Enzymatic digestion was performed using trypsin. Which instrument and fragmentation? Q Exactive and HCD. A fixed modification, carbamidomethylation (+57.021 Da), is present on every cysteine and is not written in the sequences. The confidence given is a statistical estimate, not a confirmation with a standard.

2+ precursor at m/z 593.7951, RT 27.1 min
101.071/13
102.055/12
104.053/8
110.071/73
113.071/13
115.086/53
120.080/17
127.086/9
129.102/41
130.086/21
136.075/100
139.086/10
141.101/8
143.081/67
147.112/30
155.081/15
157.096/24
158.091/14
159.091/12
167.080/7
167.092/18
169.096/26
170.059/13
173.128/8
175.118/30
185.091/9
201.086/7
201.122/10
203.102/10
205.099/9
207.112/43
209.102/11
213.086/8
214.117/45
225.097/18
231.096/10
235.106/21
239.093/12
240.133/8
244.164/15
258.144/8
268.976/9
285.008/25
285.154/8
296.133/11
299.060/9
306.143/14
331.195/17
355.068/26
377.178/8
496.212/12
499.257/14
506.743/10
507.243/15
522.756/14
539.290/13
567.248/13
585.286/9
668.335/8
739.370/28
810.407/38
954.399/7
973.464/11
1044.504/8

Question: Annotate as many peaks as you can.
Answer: imm. Y = 136.075 | imm. H = 110.071 | b2+ = 143.081 | a2+ = 115.086 | b3+ = 214.117 | int(AY-CO) = 207.112 | y1-H2O+ = 129.102 | y8+ = 810.407 | y1+ = 147.112 | y7+ = 739.370 | int(SP-CO) = 157.096 | y1-NH3+ = 130.086 | int(AY) = 235.106 | int(HS) = 225.097 | y3+ = 331.195 | y2+ = 244.164 | y10++ = 522.756 | int(AAY) = 306.143 | y5+ = 539.290 | imm. E = 102.055 | y9+ = 973.464 | int(AH) = 209.102 | int(AHS) = 296.133 | int(SP) = 185.091 | y10+ = 1044.504 | b4+ = 377.178 | y6+ = 668.335 | int(AE) = 201.086 | int(SP-H2O) = 167.080

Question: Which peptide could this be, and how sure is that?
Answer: AAAYAAEAHSPK
How sure: confident

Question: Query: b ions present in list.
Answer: b2, b3 and b4.